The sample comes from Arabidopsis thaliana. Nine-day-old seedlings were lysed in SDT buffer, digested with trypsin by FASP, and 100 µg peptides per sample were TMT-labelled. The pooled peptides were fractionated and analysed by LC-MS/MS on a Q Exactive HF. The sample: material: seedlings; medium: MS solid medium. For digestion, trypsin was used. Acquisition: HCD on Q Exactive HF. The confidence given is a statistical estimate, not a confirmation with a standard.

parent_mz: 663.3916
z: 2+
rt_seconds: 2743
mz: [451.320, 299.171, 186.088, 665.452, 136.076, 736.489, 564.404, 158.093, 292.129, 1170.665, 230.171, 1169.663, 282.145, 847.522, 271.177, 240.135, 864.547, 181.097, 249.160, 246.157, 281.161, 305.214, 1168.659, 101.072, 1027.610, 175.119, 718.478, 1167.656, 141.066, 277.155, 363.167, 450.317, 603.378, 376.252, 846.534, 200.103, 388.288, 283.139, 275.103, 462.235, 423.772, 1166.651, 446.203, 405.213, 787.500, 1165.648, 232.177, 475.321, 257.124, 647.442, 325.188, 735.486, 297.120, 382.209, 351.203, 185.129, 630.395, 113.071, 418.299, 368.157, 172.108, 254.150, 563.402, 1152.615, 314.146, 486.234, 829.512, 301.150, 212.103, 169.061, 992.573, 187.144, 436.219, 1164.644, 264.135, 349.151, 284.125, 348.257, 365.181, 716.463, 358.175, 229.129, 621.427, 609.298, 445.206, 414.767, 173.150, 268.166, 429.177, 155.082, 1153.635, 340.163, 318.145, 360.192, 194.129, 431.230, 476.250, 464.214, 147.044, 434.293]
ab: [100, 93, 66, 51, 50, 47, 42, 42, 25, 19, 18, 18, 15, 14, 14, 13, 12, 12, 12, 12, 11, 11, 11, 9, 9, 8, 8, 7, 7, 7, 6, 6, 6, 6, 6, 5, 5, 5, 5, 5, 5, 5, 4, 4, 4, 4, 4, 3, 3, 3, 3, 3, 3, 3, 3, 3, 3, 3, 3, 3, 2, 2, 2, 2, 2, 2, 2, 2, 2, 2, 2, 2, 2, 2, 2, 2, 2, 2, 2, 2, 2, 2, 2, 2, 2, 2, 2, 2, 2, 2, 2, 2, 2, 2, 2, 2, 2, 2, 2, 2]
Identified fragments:
Imm-Q	101.072
Imm-Y	136.076
a2	158.093
b2-NH3	169.061
int. QA-CO	172.108
int. AL	185.129
b2	186.088
int. QA	200.103
int. LY-CO	249.160
int. YQ-CO	264.135
a3	271.177
int. LY	277.155
b3-H2O	281.161
b3-NH3	282.145
int. QAT-H2O	283.139
int. YQ	292.129
b3	299.171
int. QAT	301.150
tag ion	305.214
int. YQA	363.167
int. LYQ	405.213
y5-H2O++	423.772
y1-NH3	434.293
b4-NH3	445.206
y1	451.320
b4	462.235
int. YQAT	464.214
int. ALYQ	476.250
y2	564.404
y3-H2O	647.442
y3	665.452
y4-H2O	718.478
y4	736.489
y5-H2O	846.534
y5-NH3	847.522
y5	864.547
y6	1027.610
ID: NALYQATIK[TMTpro]
ID confidence: 99%
Modified residues: a TMTpro tag on K9
Bond coverage: 7 of 8
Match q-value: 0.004
Protein: 26S proteasome non-ATPase regulatory subunit 6 homolog (RPN7, Q93Y35)
Measured neutral mass: 1324.769 Da
Residues the ladder does not order: N1-A2